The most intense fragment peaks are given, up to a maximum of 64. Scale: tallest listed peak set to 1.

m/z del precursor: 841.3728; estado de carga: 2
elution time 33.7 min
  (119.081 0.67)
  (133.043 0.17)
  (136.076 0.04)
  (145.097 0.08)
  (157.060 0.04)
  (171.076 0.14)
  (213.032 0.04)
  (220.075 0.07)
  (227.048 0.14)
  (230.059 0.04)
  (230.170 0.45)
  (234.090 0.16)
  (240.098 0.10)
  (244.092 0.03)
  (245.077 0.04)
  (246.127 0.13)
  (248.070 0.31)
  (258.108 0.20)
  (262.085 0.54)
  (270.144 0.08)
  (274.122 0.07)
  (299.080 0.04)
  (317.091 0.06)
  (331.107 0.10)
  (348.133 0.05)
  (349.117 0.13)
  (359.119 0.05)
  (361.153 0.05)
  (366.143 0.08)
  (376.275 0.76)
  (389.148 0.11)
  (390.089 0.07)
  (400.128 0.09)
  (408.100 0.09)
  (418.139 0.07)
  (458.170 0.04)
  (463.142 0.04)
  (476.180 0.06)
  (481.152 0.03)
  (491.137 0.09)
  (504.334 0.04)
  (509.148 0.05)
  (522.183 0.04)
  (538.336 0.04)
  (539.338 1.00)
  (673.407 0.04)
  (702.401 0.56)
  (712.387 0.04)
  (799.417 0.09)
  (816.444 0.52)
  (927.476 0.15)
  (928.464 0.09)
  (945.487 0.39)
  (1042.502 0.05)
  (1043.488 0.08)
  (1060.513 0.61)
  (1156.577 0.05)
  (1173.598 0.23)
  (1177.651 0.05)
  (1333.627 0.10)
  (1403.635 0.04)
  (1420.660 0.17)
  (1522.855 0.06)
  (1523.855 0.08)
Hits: {"TC[+57.0215]SC[+57.0215]LDENYYK[+229.1629]": "99%"}
Modified residues: carbamidomethylation on C2, carbamidomethylation on C4 and a TMT 6/10/11-plex tag on K11
Molecular formula: C68[13C]4H109N16[15N]O25S2
Error: -1.0 ppm
Matched intensity: 77%
Bonds covered: 9 of 10
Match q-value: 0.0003
Organism: Mus musculus
Order taken from the database: T1-C2
Interpreted peaks:
y1	376.275
y2	539.338
y3	702.401
y4	816.444
y5	945.487
y6	1060.513
y7	1173.598
y8	1333.627
y9	1420.660
b2	262.085
b3	349.117
b4	509.148
y4-NH3	799.417
y5-H2O	927.476
y5-NH3	928.464
y6-H2O	1042.502
y6-NH3	1043.488
y7-NH3	1156.577
y9-NH3	1403.635
b3-H2O	331.107
b4-H2O	491.137
a2	234.090
a4	481.152
internal C[+57.0215]S-CO	220.075
internal C[+57.0215]S-H2O	230.059
internal EN	244.092
internal DE	245.077
internal C[+57.0215]L-CO	246.127
internal C[+57.0215]S	248.070
internal C[+57.0215]L	274.122
internal DEN	359.119
internal SC[+57.0215]L	361.153
internal C[+57.0215]LD	389.148
internal C[+57.0215]SC[+57.0215]-H2O	390.089
internal C[+57.0215]SC[+57.0215]	408.100
internal SC[+57.0215]LD	476.180
internal DENY	522.183
C(cam) immonium	133.043
Y immonium	136.076
whole tag	230.170

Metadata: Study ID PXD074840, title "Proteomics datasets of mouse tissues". Derived from Mus musculus. Experimental condition: strain: C57BL/6N; sex: male and female mixed in TMT set. enzyme=trypsin. The instrument in this experiment was Orbitrap Exploris 240; ions were fragmented by HCD.